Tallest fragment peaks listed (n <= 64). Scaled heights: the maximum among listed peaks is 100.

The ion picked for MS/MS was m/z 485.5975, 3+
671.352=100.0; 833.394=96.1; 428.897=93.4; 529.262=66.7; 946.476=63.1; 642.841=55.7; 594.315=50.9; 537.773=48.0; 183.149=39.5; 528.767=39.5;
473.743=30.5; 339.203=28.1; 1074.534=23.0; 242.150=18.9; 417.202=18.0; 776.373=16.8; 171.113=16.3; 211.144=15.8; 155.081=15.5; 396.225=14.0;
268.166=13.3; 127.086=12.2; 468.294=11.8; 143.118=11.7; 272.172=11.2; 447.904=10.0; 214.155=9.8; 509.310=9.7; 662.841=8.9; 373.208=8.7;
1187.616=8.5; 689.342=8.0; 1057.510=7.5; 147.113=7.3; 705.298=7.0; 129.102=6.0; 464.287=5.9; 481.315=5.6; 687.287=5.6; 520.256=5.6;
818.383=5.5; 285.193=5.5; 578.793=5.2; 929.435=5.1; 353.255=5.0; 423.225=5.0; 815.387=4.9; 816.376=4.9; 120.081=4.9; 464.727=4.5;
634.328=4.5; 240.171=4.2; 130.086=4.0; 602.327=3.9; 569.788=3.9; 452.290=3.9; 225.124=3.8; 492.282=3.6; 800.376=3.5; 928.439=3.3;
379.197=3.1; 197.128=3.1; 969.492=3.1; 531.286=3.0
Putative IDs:
* LGPLQIGSC(cam)RPEK | 0.99
Modified residues: carbamidomethylation on C9
Elemental formula: C62H107N19O19S
Precursor mass error: -0.3 ppm
Bond coverage: 10 of 12
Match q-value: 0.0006
Order taken from the database: C9-R10, P11-E12
What each peak is:
- 671.352: y12^2+
- 833.394: y7
- 428.897: y11^3+
- 529.262: y9-17^2+
- 946.476: y8
- 642.841: y11^2+
- 594.315: y10^2+
- 537.773: y9^2+
- 183.149: int. PL-28
- 528.767: y9-18^2+
- 473.743: y8^2+
- 339.203: int. PLQ
- 1074.534: y9
- 242.150: int. LQ
- 417.202: y7^2+
- 776.373: y6
- 171.113: b2
- 211.144: int. PL
- 155.081: int. GP
- 396.225: int. GPLQ
- 268.166: b3
- 127.086: int. GP-28
- 143.118: a2
- 447.904: y12^3+
- 214.155: int. LQ-28
- 509.310: b5
- 662.841: y12-17^2+
- 373.208: y3
- 1187.616: y10
- 689.342: y5
- 1057.510: y9-17
- 147.113: y1
- 129.102: y1-18
- 481.315: a5
- 815.387: y7-18
- 816.376: y7-17
- 634.328: y11-17^2+
- 240.171: a3
- 130.086: y1-17
- 452.290: int. PLQI
- 492.282: b5-17

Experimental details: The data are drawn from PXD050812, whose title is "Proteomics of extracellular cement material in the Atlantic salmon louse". The sample was obtained from Lepeophtheirus salmonis. Experimental condition: material: cement (egg string material); time: adult female; extract: SDS-PAGE gel band at 100 kDa. Proteins were cut into peptides with trypsin. Instrument and fragmentation method: Orbitrap Eclipse, HCD.